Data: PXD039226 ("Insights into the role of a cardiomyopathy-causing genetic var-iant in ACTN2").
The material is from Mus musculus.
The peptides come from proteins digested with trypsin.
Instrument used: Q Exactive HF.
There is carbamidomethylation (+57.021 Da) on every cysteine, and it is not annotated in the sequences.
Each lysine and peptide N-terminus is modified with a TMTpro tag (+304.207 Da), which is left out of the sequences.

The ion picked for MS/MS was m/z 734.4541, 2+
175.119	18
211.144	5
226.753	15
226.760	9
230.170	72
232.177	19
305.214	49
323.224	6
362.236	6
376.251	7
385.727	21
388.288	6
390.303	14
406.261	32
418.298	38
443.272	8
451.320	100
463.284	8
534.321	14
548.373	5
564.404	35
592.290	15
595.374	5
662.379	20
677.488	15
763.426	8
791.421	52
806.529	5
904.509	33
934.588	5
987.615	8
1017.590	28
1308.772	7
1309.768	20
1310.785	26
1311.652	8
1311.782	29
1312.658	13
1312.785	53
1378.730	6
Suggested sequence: TGAQELLK 0.99
PTMs: only the fixed ones | Intensity explained: 49% | Bonds covered: 7 of 7 | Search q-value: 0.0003 | Precursor neutral mass: 1466.894 Da | Order taken from the database: none
Fragment ions:
| m/z | ion |
|---|---|
| 305.214 | cleaved tag |
| 406.261 | b(1) |
| 451.320 | y(1) |
| 463.284 | b(2) |
| 534.321 | b(3) |
| 564.404 | y(2) |
| 662.379 | b(4) |
| 677.488 | y(3) |
| 763.426 | a(5) |
| 791.421 | b(5) |
| 806.529 | y(4) |
| 904.509 | b(6) |
| 934.588 | y(5) |
| 987.615 | y(6)-H2O |
| 1017.590 | b(7) |